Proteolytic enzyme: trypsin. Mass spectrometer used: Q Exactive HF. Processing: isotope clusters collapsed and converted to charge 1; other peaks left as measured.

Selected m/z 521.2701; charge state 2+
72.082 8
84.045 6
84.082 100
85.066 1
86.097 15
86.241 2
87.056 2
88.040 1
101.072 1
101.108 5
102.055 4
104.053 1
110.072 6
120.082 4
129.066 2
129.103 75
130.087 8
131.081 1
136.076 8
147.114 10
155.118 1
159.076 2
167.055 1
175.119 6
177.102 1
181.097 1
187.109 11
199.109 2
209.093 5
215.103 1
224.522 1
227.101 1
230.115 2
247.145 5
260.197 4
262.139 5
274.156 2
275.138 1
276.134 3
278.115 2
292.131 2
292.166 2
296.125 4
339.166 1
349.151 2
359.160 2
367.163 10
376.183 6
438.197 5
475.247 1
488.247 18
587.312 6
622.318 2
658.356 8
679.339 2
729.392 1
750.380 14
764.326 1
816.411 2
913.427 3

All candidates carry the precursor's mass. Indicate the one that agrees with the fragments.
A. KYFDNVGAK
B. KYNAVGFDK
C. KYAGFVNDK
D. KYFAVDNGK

KYAGFVNDK, option C. Matches (b and y ions) = 4 for A, 5 for B, 9 for C and 4 for D.

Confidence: almost certain, 99%
Identified fragments: 72.082 is Imm-V | 84.082 is Imm-K-NH3 | 87.056 is Imm-N | 88.040 is Imm-D | 101.108 is a1 | 120.082 is Imm-F | 129.103 is y1-H2O | 130.087 is y1-NH3 | 136.076 is Imm-Y | 147.114 is y1 | 262.139 is y2 | 274.156 is b2-H2O | 275.138 is b2-NH3 | 276.134 is int(AGF) | 292.131 is int(YAG) | 292.166 is b2 | 359.160 is y3-NH3 | 376.183 is y3 | 475.247 is y4 | 622.318 is y5 | 679.339 is y6 | 750.380 is y7 | 913.427 is y8